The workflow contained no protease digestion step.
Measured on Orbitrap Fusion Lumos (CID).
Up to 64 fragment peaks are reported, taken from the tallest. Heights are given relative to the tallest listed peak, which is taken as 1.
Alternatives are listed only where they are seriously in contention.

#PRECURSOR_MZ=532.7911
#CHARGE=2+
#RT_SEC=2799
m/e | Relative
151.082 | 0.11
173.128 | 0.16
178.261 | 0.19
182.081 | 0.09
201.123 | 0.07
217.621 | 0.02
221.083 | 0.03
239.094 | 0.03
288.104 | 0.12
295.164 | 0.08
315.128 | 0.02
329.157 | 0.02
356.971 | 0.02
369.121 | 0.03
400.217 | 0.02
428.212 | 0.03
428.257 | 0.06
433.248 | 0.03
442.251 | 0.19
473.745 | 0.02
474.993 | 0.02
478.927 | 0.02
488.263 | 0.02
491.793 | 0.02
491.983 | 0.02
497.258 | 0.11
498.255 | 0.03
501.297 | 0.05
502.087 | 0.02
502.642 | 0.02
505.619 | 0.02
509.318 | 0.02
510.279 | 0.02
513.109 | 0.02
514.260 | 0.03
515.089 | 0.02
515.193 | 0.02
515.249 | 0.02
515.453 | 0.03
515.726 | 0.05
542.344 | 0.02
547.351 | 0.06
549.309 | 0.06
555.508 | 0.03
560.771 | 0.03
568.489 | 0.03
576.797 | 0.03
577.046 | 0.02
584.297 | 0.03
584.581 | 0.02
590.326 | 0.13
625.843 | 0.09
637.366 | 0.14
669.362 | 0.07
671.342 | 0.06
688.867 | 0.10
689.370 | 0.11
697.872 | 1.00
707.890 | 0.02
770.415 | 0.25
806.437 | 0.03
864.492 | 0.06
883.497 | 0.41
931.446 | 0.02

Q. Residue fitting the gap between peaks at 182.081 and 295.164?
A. For a gap of 113.083, the match is leucine or isoleucine (L/I), with residue mass 113.084.

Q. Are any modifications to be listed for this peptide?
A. Modifications to report: none.

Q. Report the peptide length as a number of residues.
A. Number of residues: 9.

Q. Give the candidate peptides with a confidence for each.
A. AENISRVLY (confidence 0.99)

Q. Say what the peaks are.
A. y1 (182.081) | y2 (295.164) | y5 (637.366) | y7 (864.492) | b3 (315.128) | b4 (428.212) | b5 (515.249) | b6 (671.342) | b7 (770.415) | b8 (883.497) | b8++ (442.251) | y8-H2O++ (488.263) | b8-H2O++ (433.248) | a4 (400.217)